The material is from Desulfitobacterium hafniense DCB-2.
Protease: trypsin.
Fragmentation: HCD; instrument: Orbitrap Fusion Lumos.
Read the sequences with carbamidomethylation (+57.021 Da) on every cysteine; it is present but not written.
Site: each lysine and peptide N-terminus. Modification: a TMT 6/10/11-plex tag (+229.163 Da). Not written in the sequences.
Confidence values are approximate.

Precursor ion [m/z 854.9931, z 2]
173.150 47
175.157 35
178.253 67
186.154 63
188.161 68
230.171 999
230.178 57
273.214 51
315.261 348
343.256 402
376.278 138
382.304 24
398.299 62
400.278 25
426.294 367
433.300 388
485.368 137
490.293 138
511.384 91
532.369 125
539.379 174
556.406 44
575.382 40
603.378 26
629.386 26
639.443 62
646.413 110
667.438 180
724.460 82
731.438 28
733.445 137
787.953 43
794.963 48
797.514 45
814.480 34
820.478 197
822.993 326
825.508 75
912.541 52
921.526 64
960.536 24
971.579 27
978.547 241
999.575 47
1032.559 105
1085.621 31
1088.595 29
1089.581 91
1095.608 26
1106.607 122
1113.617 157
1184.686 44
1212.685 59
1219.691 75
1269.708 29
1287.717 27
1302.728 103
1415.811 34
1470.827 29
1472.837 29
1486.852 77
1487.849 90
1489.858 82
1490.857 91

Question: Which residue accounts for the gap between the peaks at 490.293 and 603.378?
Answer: The two peaks differ by 113.085; this matches leucine or isoleucine (L/I), residue mass 113.084.

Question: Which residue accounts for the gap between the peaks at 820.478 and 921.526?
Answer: The spacing of 101.048 matches threonine (T), whose residue mass is 101.048.

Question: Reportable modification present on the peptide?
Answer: Affirmative: oxidation on M2.

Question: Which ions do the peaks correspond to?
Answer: 376.278 = y1+; 433.300 = y2+; 532.369 = y3+; 646.413 = y4+; 733.445 = y5+; 820.478 = y6+; 921.526 = y7+; 978.547 = y8+; 1106.607 = y9+; 1219.691 = y10+; 343.256 = b1+; 490.293 = b2+; 603.378 = b3+; 731.438 = b4+; 629.386 = y4-NH3+; 960.536 = y8-H2O+; 1088.595 = y9-H2O+; 1089.581 = y9-NH3+; 1302.728 = y11-CH4SO+; 426.294 = b2-CH4SO+; 539.379 = b3-CH4SO+; 667.438 = b4-CH4SO+; 724.460 = b5-CH4SO+; 825.508 = b6-CH4SO+; 912.541 = b7-CH4SO+; 999.575 = b8-CH4SO+; 1113.617 = b9-CH4SO+; 1212.685 = b10-CH4SO+; 1269.708 = b11-CH4SO+; 315.261 = a1+; 575.382 = a3+; 822.993 = precursor-CH4SO++; 230.171 = intact tag

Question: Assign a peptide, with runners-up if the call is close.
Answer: LM(ox)IQGTSSNVGK
Certainty: 0.99

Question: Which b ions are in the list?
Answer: b1, b2, b3 and b4.

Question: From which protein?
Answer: Cobyric acid synthase (cobQ, B8G242), residues 10 to 21.

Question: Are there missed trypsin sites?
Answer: None present.

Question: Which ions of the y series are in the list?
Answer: y1, y2, y3, y4, y5, y6, y7, y8, y9 and y10.